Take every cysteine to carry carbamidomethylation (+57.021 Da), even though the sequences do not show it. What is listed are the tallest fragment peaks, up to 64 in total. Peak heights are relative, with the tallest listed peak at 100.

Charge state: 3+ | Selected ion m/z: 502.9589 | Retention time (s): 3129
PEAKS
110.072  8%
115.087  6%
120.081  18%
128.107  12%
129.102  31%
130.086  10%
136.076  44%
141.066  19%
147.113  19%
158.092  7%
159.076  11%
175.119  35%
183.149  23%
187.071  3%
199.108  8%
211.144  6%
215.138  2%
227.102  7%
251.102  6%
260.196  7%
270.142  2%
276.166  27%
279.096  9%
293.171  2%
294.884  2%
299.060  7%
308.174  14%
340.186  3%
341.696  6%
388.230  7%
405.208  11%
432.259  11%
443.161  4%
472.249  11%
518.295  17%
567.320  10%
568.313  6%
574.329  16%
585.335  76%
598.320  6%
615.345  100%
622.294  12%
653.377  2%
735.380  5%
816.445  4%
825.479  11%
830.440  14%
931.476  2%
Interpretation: KQQSLPPIPLETR
Match confidence: 0.99
Could also be: none found
Modifications: none | Formula: C67H115N19O20 | Calculated mass: 1505.8566 Da | Error: -1.1 ppm | Explained intensity: 57% | Bonds covered: 8 of 12 | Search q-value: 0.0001 | Neutral mass: 1505.855 Da
Labelled peaks: 120.081 b2-H2O²⁺; 158.092 y1-NH3; 175.119 y1; 183.149 internal LP-CO; 211.144 internal LP; 276.166 y2; 293.171 b5²⁺; 308.174 y5²⁺; 340.186 internal PLE; 341.696 b6²⁺; 405.208 y3; 472.249 b4; 518.295 y4; 567.320 b5-H2O; 568.313 b5-NH3; 585.335 b5; 598.320 y5-NH3; 615.345 y5; 825.479 y7

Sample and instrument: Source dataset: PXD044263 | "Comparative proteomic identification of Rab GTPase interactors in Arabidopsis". The biological material was derived from Arabidopsis thaliana. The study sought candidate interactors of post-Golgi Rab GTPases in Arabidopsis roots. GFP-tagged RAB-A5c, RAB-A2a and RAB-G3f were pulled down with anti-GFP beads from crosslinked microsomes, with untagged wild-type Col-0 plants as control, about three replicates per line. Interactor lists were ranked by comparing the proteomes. Conditions of this sample: strain: Col-0; material: roots; treatment: naphthyl acetic acid; dose: 5 µM; time: 3 days after treatment (17 days growth); medium: 0.3x Murashige and Skoog, 1% sucrose, liquid; extract: anti-GFP co-immunoprecipitation of crosslinked microsomes. The peptides result from digestion with trypsin. The data come from Q Exactive.